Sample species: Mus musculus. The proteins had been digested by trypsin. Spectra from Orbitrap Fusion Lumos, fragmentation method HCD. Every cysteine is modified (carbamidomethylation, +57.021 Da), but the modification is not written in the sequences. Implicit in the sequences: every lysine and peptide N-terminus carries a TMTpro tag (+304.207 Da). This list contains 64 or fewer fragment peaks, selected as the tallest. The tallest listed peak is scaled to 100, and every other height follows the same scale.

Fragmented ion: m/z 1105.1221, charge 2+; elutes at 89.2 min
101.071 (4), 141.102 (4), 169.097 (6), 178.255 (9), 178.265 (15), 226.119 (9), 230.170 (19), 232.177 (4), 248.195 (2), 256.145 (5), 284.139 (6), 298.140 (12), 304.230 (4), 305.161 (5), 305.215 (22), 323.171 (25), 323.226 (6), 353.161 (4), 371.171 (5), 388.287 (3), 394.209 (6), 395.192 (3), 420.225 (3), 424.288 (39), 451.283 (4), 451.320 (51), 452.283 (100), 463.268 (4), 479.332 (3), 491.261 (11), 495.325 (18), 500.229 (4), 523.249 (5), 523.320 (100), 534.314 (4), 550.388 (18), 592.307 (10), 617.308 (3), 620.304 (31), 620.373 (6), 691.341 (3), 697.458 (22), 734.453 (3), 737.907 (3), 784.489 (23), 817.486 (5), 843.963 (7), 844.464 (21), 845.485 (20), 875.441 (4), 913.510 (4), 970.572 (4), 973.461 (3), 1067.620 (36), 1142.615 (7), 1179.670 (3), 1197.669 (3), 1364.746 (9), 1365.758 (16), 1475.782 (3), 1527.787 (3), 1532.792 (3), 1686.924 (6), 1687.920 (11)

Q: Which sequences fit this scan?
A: FAPPQPAEPWSFVK [99%]

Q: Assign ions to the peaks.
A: Imm-Q (101.071), int. AP-CO (141.102), int. AP (169.097), int. PQ (226.119), int. PW-CO (256.145), int. PW (284.139), int. PAE (298.140), intact tag (305.215), int. PPQ (323.171), int. PWS-H2O (353.161), int. PWS (371.171), int. APPQ (394.209), int. PAEP (395.192), int. PPQP (420.225), a1 (424.288), y1 (451.320), b1 (452.283), int. PPQPA (491.261), a2 (495.325), int. PQPAE (523.249), b2 (523.320), y2 (550.388), int. PWSFV (617.308), int. PPQPAE (620.304), b3 (620.373), y3 (697.458), y10-H2O 2+ (737.907), y4 (784.489), a5 (817.486), y12 2+ (843.963), b5 (845.485), y5 (970.572), y6 (1067.620), b8 (1142.615), y9 (1364.746), y10-NH3 (1475.782), y12 (1686.924)

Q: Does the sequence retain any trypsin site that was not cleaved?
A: It has none.

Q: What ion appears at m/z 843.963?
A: m/z 843.963 is labelled y12 2+, which refers to the last 12 residues (PPQPAEPWSFVK), charge 2+.